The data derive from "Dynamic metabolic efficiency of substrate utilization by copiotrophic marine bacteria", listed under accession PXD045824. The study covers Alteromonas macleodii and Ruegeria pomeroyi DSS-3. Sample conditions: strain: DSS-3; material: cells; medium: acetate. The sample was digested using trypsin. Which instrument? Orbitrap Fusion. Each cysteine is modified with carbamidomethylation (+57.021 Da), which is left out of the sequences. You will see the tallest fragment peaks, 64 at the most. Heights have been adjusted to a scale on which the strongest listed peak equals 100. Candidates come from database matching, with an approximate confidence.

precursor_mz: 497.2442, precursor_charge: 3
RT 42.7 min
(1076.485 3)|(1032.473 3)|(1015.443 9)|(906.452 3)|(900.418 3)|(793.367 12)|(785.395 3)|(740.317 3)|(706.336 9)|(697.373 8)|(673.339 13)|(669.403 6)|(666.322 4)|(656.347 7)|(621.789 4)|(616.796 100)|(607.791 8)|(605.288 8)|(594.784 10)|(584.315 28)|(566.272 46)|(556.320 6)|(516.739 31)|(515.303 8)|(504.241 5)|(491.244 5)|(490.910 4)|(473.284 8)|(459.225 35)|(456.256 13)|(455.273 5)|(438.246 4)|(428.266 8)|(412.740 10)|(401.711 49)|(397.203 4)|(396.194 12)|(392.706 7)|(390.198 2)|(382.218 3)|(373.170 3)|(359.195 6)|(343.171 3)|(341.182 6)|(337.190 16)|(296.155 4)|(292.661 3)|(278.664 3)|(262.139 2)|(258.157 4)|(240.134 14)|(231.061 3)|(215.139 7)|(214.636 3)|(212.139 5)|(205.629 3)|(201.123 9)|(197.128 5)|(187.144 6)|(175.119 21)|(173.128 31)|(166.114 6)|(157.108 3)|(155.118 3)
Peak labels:
| m/z | ion |
|---|---|
| 175.119 | y1 |
| 166.114 | y2++ |
| 515.303 | y4 |
| 258.157 | y4++ |
| 337.190 | y6++ |
| 401.711 | y7++ |
| 459.225 | y8++ |
| 1032.473 | y9 |
| 516.739 | y9++ |
| 566.272 | y10++ |
| 616.796 | y11++ |
| 673.339 | y12++ |
| 359.195 | b4 |
| 157.108 | y1-H2O |
| 656.347 | y6-NH3 |
| 785.395 | y7-NH3 |
| 392.706 | y7-H2O++ |
| 900.418 | y8-NH3 |
| 1015.443 | y9-NH3 |
| 607.791 | y11-H2O++ |
| 240.134 | b3-H2O |
| 341.182 | b4-H2O |
| 491.244 | prec-H2O+++ |
| 173.128 | int SI-CO |
| 187.144 | int IT-CO |
| 197.128 | int IT-H2O |
| 201.123 | int SI |
| 215.139 | int IT |
| 231.061 | int DD |
Peptide: GSITVDDEGTPSRR
Assignment confidence: near certain
Explained intensity: 69%
From protein: TldD/PmbA family protein (SPO3077, Q5LNX6)
Taxon: Ruegeria pomeroyi
Order not shown by the fragments: G1-S2, G9-T10, P11-S12
Likely interfering peptide: ERGIQISTTNQDK, charge 3, m/z 497.26; its peaks: y2 262.139, b3 343.171, y3 390.198, b4 456.256, y4 504.241, b5 584.315, y5 605.288, y6 706.336, y7 793.367, y8 906.452